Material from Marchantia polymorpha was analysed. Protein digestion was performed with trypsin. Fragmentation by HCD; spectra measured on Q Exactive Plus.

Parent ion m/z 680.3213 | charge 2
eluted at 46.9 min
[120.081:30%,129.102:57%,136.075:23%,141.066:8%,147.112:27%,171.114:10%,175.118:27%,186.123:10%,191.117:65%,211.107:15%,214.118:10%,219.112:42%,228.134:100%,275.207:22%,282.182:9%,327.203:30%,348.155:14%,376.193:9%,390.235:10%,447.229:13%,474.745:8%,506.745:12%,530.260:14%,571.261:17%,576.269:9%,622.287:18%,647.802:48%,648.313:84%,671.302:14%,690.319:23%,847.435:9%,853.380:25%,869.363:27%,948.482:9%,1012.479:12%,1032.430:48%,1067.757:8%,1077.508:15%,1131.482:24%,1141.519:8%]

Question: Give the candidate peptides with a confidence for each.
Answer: AFETM(ox)QM(ox)VDKK (strong, 95%)

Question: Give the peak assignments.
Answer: imm(F) 120.081, y1-H2O 129.102, y1 147.112, a2 191.117, b2 219.112, y2 275.207, b3 348.155, y3 390.235, y8-CH4SO^2 474.745, y8^2 506.745, y9^2 571.261, parent-CH4SO^2 648.313, y7-CH4SO 847.435, y8-CH4SO 948.482, y8 1012.479, y9 1141.519

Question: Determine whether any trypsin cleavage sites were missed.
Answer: The missed-cleavage count is 1, with no cut after K10.

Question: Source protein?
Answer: Hyaluronan/mRNA-binding protein domain-containing protein (AXG93_402s1140, A0A176WDL4), residues 359 to 369 (not unique: other genes encoding it, 1).